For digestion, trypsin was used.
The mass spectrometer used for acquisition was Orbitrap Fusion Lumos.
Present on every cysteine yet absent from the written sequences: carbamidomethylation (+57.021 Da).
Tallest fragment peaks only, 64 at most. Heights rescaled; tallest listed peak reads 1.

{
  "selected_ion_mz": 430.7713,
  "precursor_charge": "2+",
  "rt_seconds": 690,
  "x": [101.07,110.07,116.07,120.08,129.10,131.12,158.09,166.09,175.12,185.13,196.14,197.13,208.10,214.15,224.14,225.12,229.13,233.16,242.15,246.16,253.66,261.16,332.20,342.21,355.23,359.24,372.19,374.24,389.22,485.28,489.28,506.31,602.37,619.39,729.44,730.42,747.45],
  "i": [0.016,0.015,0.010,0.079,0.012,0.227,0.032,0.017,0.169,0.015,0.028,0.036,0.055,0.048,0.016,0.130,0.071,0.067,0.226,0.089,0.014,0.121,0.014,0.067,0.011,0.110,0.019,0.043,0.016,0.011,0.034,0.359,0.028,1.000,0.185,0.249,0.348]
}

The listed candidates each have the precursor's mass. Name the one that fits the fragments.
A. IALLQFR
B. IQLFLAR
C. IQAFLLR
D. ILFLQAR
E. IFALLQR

B, sequence IQLFLAR. Matches (b and y ions) = 3 for A, 9 for B, 4 for C, 4 for D and 4 for E.

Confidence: firm, 99%
Fragment ions: [(101.07, "Imm-Q"), (120.08, "Imm-F"), (158.09, "y1-NH3"), (175.12, "y1"), (185.13, "int(LA)"), (214.15, "a2"), (224.14, "b2-H2O"), (225.12, "b2-NH3"), (229.13, "y2-NH3"), (233.16, "int(LF-CO)"), (242.15, "b2"), (246.16, "y2"), (253.66, "y4 2+"), (261.16, "int(LF)"), (332.20, "int(FLA)"), (342.21, "y3-NH3"), (355.23, "b3"), (359.24, "y3"), (374.24, "int(LFL)"), (389.22, "int(QLF)"), (485.28, "b4-NH3"), (489.28, "y4-NH3"), (506.31, "y4"), (602.37, "y5-NH3"), (619.39, "y5"), (730.42, "y6-NH3"), (747.45, "y6")]